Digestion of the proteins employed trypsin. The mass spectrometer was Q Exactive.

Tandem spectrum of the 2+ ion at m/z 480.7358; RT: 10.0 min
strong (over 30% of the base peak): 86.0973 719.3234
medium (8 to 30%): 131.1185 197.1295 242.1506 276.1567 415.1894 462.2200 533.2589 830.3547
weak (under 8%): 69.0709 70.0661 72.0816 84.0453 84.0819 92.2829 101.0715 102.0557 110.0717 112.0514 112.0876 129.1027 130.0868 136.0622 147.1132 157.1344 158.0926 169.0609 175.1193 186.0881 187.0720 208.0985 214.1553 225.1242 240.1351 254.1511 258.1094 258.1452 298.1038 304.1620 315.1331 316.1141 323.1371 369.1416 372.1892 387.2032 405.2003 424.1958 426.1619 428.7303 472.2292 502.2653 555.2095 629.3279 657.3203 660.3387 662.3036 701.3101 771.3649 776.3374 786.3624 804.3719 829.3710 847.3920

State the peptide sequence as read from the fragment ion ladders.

Precursor at m/z 480.7358 and 2+, hence neutral mass 959.457 Da.

y series read C-terminus first; origin at water plus a proton (19.018):
y1 147.1132: +128.0954 = K
y2 276.1567: +129.0435 = E
y3 405.2003: +129.0436 = E
y4 462.2200: +57.0197 = G
y5 533.2589: +71.0389 = A
y6 662.3036: +129.0447 = E
y7 719.3234: +57.0198 = G
y8 847.3920: +128.0686 = Q
Subtracting the last y ion from MH+: 113.07 = L/I

For the matched peptide, IQGEAGEEK, the calculated mass is 959.456 Da. These steps cannot tell L from I.

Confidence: high, 99%
Peak assignments: {"84.0453": "imm(E-H2O)", "84.0819": "imm(K-NH3)", "86.0973": "imm(L/I)", "101.0715": "imm(Q)", "102.0557": "imm(E)", "129.1027": "y1-H2O", "130.0868": "y1-NH3", "147.1132": "y1", "158.0926": "internal QG-CO", "169.0609": "internal GE-H2O", "186.0881": "internal QG", "187.0720": "internal GE", "214.1553": "a2", "225.1242": "b2-NH3", "242.1506": "b2", "258.1094": "internal GEA", "258.1452": "y2-H2O", "276.1567": "y2", "298.1038": "internal GEE-H2O", "315.1331": "internal QGE", "316.1141": "internal GEE", "323.1371": "y6-NH3++", "405.2003": "y3", "415.1894": "y8-H2O++", "424.1958": "y8++", "462.2200": "y4", "472.2292": "prec-NH3++", "533.2589": "y5", "662.3036": "y6", "701.3101": "y7-H2O", "719.3234": "y7", "829.3710": "y8-H2O", "830.3547": "y8-NH3", "847.3920": "y8"}